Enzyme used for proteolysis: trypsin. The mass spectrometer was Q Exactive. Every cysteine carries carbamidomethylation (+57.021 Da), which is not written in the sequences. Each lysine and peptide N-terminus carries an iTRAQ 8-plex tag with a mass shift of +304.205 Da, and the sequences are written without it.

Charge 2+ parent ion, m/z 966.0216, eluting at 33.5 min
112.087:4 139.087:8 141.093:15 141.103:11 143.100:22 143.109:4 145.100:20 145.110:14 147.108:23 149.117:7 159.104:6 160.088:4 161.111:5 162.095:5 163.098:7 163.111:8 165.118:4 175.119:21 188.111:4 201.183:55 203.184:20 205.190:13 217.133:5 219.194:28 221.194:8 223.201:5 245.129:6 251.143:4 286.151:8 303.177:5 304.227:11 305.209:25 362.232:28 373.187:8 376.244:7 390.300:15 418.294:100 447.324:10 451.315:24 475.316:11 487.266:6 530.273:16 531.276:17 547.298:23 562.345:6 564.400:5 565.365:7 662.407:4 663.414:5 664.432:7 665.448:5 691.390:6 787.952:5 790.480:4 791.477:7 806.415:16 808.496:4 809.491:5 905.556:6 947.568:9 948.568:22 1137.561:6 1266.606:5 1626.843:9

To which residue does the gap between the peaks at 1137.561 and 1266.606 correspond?
They sit 129.045 apart, and that matches glutamate (E) (residue mass 129.043).

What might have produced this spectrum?
GLSEDTTEETLK, 99%

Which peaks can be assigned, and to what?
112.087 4 ?
139.087 8 ?
141.093 15 ?
141.103 11 ?
143.100 22 ?
143.109 4 ?
145.100 20 ?
145.110 14 ?
147.108 23 ?
149.117 7 ?
159.104 6 ?
160.088 4 ?
161.111 5 ?
162.095 5 ?
163.098 7 ?
163.111 8 ?
165.118 4 ?
175.119 21 ?
188.111 4 ?
201.183 55 ?
203.184 20 ?
205.190 13 ?
217.133 5 ?
219.194 28 ?
221.194 8 ?
223.201 5 ?
245.129 6 ?
251.143 4 ?
286.151 8 ?
303.177 5 ?
304.227 11 ?
305.209 25 tag ion
362.232 28 b1+
373.187 8 ?
376.244 7 ?
390.300 15 ?
418.294 100 ?
447.324 10 a2+
451.315 24 y1+
475.316 11 b2+
487.266 6 ?
530.273 16 ?
531.276 17 ?
547.298 23 ?
562.345 6 b3+
564.400 5 y2+
565.365 7 ?
662.407 4 ?
663.414 5 ?
664.432 7 ?
665.448 5 y3+
691.390 6 b4+
787.952 5 ?
790.480 4 ?
791.477 7 ?
806.415 16 b5+
808.496 4 ?
809.491 5 ?
905.556 6 ?
947.568 9 ?
948.568 22 ?
1137.561 6 b8+
1266.606 5 b9+
1626.843 9 ?